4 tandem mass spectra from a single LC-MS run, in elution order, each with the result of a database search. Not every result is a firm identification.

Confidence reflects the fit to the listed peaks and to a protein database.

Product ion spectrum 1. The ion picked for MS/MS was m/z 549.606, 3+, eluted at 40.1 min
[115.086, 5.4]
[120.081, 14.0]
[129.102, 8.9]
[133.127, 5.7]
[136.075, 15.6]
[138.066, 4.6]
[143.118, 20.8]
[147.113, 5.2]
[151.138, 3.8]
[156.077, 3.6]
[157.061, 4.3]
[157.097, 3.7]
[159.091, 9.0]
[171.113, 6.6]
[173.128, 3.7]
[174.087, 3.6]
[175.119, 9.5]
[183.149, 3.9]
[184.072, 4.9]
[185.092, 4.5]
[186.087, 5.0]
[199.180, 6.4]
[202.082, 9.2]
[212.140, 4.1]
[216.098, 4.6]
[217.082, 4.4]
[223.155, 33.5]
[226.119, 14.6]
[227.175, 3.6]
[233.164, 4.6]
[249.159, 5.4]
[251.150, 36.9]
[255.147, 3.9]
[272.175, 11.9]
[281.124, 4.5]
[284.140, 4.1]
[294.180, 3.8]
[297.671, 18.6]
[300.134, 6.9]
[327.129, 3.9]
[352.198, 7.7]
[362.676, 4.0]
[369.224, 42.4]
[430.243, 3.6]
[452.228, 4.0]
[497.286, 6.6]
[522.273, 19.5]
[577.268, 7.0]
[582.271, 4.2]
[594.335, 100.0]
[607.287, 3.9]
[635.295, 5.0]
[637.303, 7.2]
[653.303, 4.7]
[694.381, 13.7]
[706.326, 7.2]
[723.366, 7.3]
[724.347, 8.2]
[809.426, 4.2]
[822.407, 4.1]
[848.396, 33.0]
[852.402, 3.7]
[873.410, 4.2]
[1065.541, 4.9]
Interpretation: GGSPPWAANSQPQPPR
Probability: 99%
Modifications: none
Formula: C72H107N23O22
Species: Homo sapiens
What each peak is:
| m/z | ion |
|---|---|
| 594.335 | y5 |
| 369.224 | y3 |
| 297.671 | y5++ |
| 226.119 | internal QP |
| 272.175 | y2 |
| 175.119 | y1 |
| 202.082 | b3 |
| 159.091 | imm(W) |
| 724.347 | b8 |
| 352.198 | y3-NH3 |
| 723.366 | y13++ |
| 706.326 | b8-H2O |
| 497.286 | y4 |
| 635.295 | b7-H2O |
| 186.087 | internal AN |
| 1065.541 | y10 |
| 184.072 | b3-H2O |
| 653.303 | b7 |
| 216.098 | internal SQ |
| 281.124 | b4-H2O |
| 185.092 | internal SP |
| 809.426 | y7 |
| 582.271 | b6 |
| 284.140 | internal PW |
| 452.228 | internal PPWA |
| 255.147 | y2-NH3 |
| 157.097 | internal SP-CO |
| 174.087 | a3 |

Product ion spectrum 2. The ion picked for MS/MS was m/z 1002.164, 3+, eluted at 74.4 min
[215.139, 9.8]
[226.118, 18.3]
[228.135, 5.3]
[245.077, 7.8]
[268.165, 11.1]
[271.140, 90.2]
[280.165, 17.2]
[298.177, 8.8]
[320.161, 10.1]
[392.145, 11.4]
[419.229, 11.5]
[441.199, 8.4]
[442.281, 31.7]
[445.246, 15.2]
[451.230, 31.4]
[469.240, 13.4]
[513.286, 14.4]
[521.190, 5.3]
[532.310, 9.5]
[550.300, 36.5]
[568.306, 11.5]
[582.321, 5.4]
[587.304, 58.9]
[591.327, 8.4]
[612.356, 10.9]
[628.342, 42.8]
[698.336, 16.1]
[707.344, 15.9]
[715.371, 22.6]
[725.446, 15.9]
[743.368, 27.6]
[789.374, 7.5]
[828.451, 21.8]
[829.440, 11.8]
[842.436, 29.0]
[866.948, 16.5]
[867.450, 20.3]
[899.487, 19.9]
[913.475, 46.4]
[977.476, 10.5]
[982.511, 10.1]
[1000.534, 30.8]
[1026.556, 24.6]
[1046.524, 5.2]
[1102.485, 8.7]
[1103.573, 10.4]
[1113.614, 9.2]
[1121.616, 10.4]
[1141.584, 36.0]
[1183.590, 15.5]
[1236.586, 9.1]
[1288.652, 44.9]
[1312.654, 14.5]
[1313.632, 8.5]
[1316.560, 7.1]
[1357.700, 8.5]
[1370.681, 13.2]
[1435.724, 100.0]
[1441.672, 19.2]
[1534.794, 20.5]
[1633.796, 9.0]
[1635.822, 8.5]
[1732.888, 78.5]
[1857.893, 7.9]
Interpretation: ETPFLSNPGTNLVFEDEITALQPEVDK as its M+1 isotope
Probability: 50%
Other possibilities: ETPFLSNPGTN[+0.9840]LVFEDEITALQPEVDK, probability 30%; ETPFLSN[+0.9840]PGTNLVFEDEITALQPEVDK, probability 10%
Species: Homo sapiens
What each peak is for the leading candidate:
| m/z | ion |
|---|---|
| 1732.888 | y15 |
| 587.304 | y5 |
| 1000.534 | y9 |
| 715.371 | y6 |
| 828.451 | y7 |
| 867.450 | y15++ M+1 |
| 899.487 | y8 |
| 866.948 | y15++ |
| 698.336 | y6-NH3 |
| 445.246 | internal PFLS |
| 1370.681 | b13 |
| 392.145 | internal FED |
| 982.511 | y9-H2O |
| 1113.614 | y10 |
| 1633.796 | y14 |
| 1357.700 | y12 |
| 441.199 | internal PEVD |
| 789.374 | b7 |
| 521.190 | internal FEDE |

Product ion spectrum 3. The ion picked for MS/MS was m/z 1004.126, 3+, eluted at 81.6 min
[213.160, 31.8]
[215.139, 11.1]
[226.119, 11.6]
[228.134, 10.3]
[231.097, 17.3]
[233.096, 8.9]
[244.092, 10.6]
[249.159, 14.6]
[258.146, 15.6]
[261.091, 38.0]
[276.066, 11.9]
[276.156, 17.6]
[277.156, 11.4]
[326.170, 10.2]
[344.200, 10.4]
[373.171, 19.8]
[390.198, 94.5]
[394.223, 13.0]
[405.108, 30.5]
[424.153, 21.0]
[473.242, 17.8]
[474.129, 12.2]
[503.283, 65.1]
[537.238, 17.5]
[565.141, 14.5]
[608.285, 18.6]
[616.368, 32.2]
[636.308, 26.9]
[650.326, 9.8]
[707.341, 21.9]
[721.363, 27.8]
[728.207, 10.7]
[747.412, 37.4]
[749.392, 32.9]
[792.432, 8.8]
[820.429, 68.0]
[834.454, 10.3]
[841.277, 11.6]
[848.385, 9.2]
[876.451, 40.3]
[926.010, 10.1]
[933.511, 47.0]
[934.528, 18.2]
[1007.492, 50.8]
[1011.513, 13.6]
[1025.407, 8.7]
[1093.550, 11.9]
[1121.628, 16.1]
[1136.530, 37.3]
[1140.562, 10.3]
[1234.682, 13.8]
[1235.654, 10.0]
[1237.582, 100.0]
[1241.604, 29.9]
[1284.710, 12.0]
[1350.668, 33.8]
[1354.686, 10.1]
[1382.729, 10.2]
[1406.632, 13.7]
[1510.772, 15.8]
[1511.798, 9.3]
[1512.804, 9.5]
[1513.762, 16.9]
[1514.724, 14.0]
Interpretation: LVMEYLAIC[+57.0215]DEC[+57.0215]YITEMEMLLNEK
Probability: 99%
Modifications: carbamidomethylation on C9 and carbamidomethylation on C12
Formula: C130H208N28O43S5
Species: Homo sapiens
What each peak is:
| m/z | ion |
|---|---|
| 1237.582 | y10 |
| 390.198 | y3 |
| 820.429 | b7 |
| 503.283 | y4 |
| 1007.492 | y8 |
| 933.511 | b8 |
| 876.451 | y7 |
| 261.091 | internal ME |
| 747.412 | y6 |
| 1136.530 | y9 |
| 1350.668 | y11 |
| 749.392 | b6 |
| 616.368 | y5 |
| 213.160 | b2 |
| 405.108 | internal C[+57.0215]DE |
| 636.308 | b5 |
| 424.153 | internal MEY |
| 373.171 | y3-NH3 |
| 473.242 | b4 |
| 276.156 | y2 |
| 537.238 | internal MEYL |
| 231.097 | internal TE |
| 258.146 | y2-H2O |
| 249.159 | internal YL-CO |
| 565.141 | internal C[+57.0215]DEC[+57.0215] |
| 276.066 | internal C[+57.0215]D |
| 1093.550 | b9 |
| 277.156 | internal YL |
| 215.139 | internal IT |
| 244.092 | internal NE |
| 344.200 | b3 |
| 228.134 | internal LN |
| 233.096 | internal ME-CO |
| 792.432 | a7 |

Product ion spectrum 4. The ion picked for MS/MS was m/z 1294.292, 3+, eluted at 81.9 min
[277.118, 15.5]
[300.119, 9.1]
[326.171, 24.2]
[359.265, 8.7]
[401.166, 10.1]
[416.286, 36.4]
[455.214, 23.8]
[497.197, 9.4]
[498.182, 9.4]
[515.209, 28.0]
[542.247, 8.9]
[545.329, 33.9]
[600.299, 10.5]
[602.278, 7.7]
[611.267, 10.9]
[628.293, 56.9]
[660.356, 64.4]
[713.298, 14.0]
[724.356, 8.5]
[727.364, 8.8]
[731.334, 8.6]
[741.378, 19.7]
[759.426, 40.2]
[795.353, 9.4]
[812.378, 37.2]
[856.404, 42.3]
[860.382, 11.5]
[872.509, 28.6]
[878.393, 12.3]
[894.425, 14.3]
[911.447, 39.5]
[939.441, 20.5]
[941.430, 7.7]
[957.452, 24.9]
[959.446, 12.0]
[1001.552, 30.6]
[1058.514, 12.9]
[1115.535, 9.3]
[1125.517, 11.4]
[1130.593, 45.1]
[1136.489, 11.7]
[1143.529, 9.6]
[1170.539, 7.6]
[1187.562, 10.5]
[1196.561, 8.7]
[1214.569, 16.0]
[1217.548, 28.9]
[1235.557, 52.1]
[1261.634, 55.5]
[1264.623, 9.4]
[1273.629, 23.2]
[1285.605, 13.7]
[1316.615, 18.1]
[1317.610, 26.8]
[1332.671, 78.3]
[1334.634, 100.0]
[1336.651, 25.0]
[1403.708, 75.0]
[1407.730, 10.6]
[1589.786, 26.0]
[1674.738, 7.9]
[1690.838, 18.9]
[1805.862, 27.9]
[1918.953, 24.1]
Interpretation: EFFPLDESGNVVPSDTNILDTWAAMEELVDEGLVK as its M+1 isotope
Probability: 90%
Modifications: none
Formula: C173H263N39O60S
Species: Homo sapiens
What each peak is:
| m/z | ion |
|---|---|
| 1334.634 | b12 |
| 1332.671 | y12 |
| 1403.708 | y13 |
| 660.356 | y6 |
| 628.293 | internal PSDTNI |
| 1261.634 | y11 |
| 1235.557 | b11 |
| 1130.593 | y10 |
| 759.426 | y7 |
| 416.286 | y4 |
| 545.329 | y5 |
| 1001.552 | y9 |
| 1217.548 | b11-H2O |
| 872.509 | y8 |
| 515.209 | internal PSDTN |
| 1805.862 | y16 |
| 1317.610 | b12-NH3 |
| 1589.786 | y14 |
| 326.171 | internal PLD |
| 1918.953 | y17 |
| 455.214 | internal PLDE |
| 1273.629 | y23++ |
| 1690.838 | y15 |
| 1316.615 | b12-H2O |
| 277.118 | b2 |
| 894.425 | y16-H2O++ |
| 878.393 | b7 |
| 1136.489 | b10 |
| 860.382 | b7-H2O |
| 401.166 | internal PSDT |
| 1264.623 | y23-H2O++ |
| 300.119 | internal PSD |
| 542.247 | internal PLDES |
| 359.265 | y3 |
| 731.334 | b6-H2O |

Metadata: The sample comes from Homo sapiens. Recorded for this sample: strain: HCA2-hTert; material: primary fibroblasts; genotype: ATG5 knockout; treatment: heavy SILAC labeling (13C6 Arg, 13C6 Lys); time: 4 days of labeling; medium: SILAC MEM with 15% dialyzed FBS; setting: confluent quiescent culture; fraction: 5. Enzyme used for proteolysis: trypsin. Fragmentation method: HCD.